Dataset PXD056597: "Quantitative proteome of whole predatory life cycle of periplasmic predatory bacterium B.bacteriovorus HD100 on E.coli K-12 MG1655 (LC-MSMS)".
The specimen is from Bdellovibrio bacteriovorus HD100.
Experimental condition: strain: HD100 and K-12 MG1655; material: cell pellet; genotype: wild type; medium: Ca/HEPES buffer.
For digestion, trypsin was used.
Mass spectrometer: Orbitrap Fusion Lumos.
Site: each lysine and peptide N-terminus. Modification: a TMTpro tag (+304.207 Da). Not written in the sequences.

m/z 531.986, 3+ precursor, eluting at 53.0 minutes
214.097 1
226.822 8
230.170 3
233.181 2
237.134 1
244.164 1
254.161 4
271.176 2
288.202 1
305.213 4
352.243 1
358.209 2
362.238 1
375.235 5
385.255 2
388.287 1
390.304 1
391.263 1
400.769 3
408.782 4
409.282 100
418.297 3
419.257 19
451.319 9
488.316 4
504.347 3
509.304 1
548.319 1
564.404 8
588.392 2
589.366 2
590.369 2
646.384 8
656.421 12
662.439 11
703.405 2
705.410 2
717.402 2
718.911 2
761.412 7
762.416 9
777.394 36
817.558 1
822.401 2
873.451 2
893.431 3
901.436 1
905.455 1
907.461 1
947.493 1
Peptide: LDEDPRLK
How sure: very likely, 85%
Elemental formula: C58[13C]14H122N14[15N]4O21
Monoisotopic mass: 1592.9383 Da
Explained intensity: 55%
Backbone bonds with an ion: 4 of 7
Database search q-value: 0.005
Protein: nitrite reductase (cytochrome; ammonia-forming) (nrfA, Q6MJF3)
Residues: 101-108
Precursor neutral mass: 1592.936 Da
Labelled peaks:
mz,ion
254.161,internal PR
305.213,whole tag
352.243,y3-NH3 2+
390.304,a1
400.769,y4-NH3 2+
409.282,y4 2+
418.297,b1
451.319,y1
564.404,y2
777.394,b4
817.558,y4